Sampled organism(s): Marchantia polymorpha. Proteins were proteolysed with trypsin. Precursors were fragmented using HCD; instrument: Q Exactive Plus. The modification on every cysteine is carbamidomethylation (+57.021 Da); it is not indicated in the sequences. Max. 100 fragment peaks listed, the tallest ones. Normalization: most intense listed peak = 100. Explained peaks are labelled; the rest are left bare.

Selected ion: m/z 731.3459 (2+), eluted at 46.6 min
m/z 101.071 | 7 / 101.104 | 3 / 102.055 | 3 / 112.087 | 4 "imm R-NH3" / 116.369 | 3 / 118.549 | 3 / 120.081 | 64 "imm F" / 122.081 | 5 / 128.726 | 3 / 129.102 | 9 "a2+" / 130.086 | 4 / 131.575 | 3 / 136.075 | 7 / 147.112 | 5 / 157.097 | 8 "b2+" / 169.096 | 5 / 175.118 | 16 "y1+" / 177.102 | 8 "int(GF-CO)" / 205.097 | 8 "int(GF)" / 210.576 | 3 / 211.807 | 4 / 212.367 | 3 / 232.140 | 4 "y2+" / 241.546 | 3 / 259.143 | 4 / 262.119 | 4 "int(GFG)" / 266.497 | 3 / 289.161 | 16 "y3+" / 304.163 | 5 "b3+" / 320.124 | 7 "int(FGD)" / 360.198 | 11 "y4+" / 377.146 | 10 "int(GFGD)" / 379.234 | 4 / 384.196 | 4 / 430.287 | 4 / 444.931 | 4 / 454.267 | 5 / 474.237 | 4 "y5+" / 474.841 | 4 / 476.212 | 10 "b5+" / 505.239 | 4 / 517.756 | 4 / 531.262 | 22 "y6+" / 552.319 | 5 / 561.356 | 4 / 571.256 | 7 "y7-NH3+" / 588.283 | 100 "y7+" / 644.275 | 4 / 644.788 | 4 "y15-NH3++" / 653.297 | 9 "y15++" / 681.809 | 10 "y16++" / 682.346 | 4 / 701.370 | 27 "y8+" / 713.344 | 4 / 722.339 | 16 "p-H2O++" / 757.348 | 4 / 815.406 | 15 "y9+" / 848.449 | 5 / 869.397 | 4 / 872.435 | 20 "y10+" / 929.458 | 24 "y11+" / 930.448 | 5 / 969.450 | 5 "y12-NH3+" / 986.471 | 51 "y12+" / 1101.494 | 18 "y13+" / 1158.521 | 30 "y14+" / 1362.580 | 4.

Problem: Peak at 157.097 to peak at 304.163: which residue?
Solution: Observed 147.066, residue mass 147.068, matched to phenylalanine (F).

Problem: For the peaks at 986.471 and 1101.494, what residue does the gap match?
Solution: Difference 115.023, in line with aspartate (D) (residue mass 115.027).

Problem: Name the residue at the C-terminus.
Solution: Arginine, i.e. R.

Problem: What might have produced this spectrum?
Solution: VGFGDGGGNIGGNAGGR
How sure: 99%

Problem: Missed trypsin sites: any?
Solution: No.

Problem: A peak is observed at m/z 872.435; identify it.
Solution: m/z: 872.435 | Ion: y10+ | Description: the last 10 residues (GNIGGNAGGR), charge 1+